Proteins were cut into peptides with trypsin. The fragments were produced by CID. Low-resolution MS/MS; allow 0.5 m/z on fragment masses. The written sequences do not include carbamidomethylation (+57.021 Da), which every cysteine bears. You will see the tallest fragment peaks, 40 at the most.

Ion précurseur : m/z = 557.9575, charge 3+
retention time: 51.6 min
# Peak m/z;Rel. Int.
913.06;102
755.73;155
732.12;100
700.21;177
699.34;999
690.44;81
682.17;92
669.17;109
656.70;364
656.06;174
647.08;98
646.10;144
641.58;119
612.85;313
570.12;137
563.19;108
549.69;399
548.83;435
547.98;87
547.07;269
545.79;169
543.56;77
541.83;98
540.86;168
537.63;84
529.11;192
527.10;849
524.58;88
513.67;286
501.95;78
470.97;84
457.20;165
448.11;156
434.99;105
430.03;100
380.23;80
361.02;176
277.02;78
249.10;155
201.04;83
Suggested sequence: VQLEDDNVLVVSGER (prob. 90%)
Modified residues: none; Theoretical neutral mass: 1670.8475 Da; Error: +1.9 ppm; Matched intensity: 33%; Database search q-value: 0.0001; Order taken from the database: V1-V8, G13-R15
Peak annotations:
ion	m/z
y3	361.02
y7 2+	380.23
y4-H2O or y8 2+	430.03
y4	448.11
b8 2+	457.20
b9 2+	513.67
y5-H2O	529.11
y5	547.07
y5 13C	547.98
b10 2+	563.19
b11 2+	612.85
y6	646.10
b12 2+	656.70
b6-H2O	682.17